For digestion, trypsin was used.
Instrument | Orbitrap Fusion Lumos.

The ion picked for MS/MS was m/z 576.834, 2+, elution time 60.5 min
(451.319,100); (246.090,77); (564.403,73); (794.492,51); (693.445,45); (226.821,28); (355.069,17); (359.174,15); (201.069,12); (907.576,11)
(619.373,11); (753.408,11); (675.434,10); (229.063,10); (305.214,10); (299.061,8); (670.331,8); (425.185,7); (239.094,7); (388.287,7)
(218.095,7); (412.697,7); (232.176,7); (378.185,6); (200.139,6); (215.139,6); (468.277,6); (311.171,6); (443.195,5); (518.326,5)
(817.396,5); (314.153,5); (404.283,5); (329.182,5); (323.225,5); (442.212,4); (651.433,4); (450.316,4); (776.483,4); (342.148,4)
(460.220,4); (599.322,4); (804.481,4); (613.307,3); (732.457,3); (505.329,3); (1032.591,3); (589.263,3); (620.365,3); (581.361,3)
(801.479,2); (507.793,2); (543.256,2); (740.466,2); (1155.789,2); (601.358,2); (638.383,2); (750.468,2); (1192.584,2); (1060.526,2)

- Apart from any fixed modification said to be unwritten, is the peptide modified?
  The answer is yes: a TMTpro tag on K7.

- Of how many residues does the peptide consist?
  The peptide is 7 residues long.

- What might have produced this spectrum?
  MNLTELK(+304.21), probability 0.95

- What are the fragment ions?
  451.319: y1, 564.403: y2, 693.445: y3, 794.492: y4, 907.576: y5, 246.090: b2, 359.174: b3, 460.220: b4, 589.263: b5, 675.434: y3-H2O, 776.483: y4-H2O, 229.063: b2-NH3, 342.148: b3-NH3, 442.212: b4-H2O, 443.195: b4-NH3, 218.095: a2, 215.139: int LT, 311.171: int NLT-H2O, 329.182: int NLT, 305.214: whole tag

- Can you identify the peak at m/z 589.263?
  What appears at m/z 589.263 is b5, namely the first 5 residues (MNLTE), charge 1+.

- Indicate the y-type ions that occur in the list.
  y1, y2, y3, y4 and y5.

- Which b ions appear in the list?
  b2, b3, b4 and b5.